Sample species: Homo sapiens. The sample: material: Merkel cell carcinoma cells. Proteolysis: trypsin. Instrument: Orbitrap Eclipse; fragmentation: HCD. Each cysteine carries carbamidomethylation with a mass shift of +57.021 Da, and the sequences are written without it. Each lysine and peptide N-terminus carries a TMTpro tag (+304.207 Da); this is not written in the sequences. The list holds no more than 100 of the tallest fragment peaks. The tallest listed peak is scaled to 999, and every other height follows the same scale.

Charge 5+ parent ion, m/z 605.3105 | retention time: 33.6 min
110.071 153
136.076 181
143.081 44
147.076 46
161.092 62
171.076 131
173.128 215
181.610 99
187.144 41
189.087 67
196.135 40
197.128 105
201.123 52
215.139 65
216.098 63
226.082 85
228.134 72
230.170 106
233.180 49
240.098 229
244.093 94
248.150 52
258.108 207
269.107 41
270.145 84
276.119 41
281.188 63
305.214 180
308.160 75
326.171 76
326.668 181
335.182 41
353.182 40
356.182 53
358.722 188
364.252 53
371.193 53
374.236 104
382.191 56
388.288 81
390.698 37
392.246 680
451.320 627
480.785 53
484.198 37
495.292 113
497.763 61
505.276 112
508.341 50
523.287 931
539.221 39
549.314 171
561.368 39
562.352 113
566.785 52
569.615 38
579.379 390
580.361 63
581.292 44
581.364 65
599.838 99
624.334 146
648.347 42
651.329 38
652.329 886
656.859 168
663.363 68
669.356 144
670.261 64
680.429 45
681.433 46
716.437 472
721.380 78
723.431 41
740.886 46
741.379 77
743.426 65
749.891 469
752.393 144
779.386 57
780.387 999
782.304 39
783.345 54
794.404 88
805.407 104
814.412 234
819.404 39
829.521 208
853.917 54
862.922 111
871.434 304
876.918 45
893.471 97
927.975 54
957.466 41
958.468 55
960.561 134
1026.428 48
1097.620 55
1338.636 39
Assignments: immonium H = 110.071, int. TS-CO = 161.092, int. TS-H2O = 171.076, int. SL-CO = 173.128, int. LT-CO = 187.144, int. TS = 189.087, int. LT-H2O = 197.128, int. SL = 201.123, int. LT = 215.139, int. NT = 216.098, int. NE-H2O = 226.082, int. LN = 228.134, int. EQ-H2O = 240.098, int. NE = 244.093, int. EQ = 258.108, int. HM = 269.107, int. TSS = 276.119, tag ion = 305.214, int. EQL-H2O = 353.182, y3++ = 358.722, a1 = 364.252, int. EQL = 371.193, int. HMI = 382.191, b1 = 392.246, y1 = 451.320, y5++ = 480.785, int. NTHM = 484.198, a2 = 495.292, b2-H2O = 505.276, b2 = 523.287, y6++ = 549.314, y2-H2O = 561.368, y2-NH3 = 562.352, y2 = 579.379, y12+++ = 581.292, y7++ = 599.838, a3 = 624.334, y8-NH3++ = 648.347, b3 = 652.329, y8++ = 656.859, y3 = 716.437, y9++ = 721.380, y10-H2O++ = 740.886, y10-NH3++ = 741.379, y10++ = 749.891, a4 = 752.393, b4 = 780.387, y11-H2O++ = 805.407, y11++ = 814.412, y4 = 829.521, y12-NH3++ = 862.922, y12++ = 871.434, b5 = 893.471, y13++ = 927.975, y5 = 960.561, y6 = 1097.620
Call: SMEQLTSSLNEGENTHMIHQK
Conf.: 99%
PTMs: only the fixed ones
Elemental formula: C114[13C]14H210N32[15N]4O43S2
Theoretical neutral mass: 3021.5145 Da
Precursor error: +0.5 ppm
Share of listed intensity explained: 79%
Bond coverage: 18 of 20
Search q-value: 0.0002
Protein: Elongation factor-like GTPase 1 (EFL1, Q7Z2Z2)
Measured neutral mass: 3021.516 Da
Order not shown by the fragments: T6-S8